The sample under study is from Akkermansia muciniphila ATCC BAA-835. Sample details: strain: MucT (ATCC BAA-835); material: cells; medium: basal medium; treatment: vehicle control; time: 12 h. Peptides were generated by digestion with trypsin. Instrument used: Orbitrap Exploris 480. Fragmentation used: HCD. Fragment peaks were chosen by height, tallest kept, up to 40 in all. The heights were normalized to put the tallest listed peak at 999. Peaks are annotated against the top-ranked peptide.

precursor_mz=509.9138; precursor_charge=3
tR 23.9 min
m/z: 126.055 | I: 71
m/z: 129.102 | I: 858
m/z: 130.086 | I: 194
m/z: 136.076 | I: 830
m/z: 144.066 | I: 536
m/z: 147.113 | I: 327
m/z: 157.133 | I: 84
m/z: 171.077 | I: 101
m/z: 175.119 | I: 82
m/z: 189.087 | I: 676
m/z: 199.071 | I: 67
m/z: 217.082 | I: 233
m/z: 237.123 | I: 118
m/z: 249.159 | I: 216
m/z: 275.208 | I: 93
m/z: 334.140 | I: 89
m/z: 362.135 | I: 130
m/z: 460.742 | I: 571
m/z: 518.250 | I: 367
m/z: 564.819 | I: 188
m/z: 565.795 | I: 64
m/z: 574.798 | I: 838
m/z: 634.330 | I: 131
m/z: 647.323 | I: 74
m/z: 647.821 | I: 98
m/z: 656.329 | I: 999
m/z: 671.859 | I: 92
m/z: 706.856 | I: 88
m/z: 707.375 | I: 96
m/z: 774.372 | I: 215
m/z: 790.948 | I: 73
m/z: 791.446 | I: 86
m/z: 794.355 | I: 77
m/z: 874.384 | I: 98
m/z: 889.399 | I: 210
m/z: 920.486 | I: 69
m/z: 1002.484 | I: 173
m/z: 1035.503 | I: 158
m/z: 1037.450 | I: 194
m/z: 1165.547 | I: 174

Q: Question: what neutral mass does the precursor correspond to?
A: The m/z less the proton mass (1.00728), all multiplied by 3, is 1526.720 Da.

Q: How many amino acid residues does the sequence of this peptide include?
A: Length: 12 residues.

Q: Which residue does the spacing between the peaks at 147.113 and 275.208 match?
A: The two peaks differ by 128.095; this matches lysine (K), residue mass 128.095.

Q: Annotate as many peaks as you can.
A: [(147.113, "y1"), (275.208, "y2"), (460.742, "y7++"), (1035.503, "y8"), (574.798, "y9++"), (656.329, "y10++"), (706.856, "y11++"), (217.082, "b2"), (129.102, "y1-H2O"), (130.086, "y1-NH3"), (565.795, "y9-H2O++"), (647.323, "y10-H2O++"), (647.821, "y10-NH3++"), (199.071, "b2-H2O"), (362.135, "b3-H2O"), (189.087, "a2"), (136.076, "Y immonium")]

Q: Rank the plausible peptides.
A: DTYLDMRDGWKK
Reliability: 99%

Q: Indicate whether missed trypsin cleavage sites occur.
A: Missed after R7 and K11; count 2.